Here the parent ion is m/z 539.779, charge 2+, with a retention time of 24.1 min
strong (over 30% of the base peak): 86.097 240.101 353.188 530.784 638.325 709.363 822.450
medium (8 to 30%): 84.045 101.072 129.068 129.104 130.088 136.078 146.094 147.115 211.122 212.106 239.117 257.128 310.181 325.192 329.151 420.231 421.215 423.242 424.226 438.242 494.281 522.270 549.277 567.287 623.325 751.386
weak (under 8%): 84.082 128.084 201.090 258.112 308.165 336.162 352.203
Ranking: {"QQIAVDGGYK": 0.70, "QQAIVDGGYK": 0.05}
Peak annotations, taking the likeliest candidate:
imm. Q-NH3: 84.045
imm. K-NH3: 84.082
imm. L/I: 86.097
a1: 101.072
y1-H2O: 129.104
y1-NH3: 130.088
imm. Y: 136.078
y1: 147.115
b2-H2O: 239.117
b2-NH3: 240.101
b2: 257.128
y2: 310.181
int. VDGG: 329.151
b3-H2O: 352.203
b3-NH3: 353.188
b4-H2O: 423.242
y4: 424.226
precursor-H2O++: 530.784
y6: 638.325
y7: 709.363
b8-H2O: 751.386
y8: 822.450

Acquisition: The analysed material came from Arabidopsis thaliana. Recorded for this sample: genotype: DCS3 overexpression (HA tag); treatment: immunoprecipitation bait DCS3 (HA tag). Enzyme used for proteolysis: trypsin. Data were collected with HCD fragmentation on Orbitrap Fusion.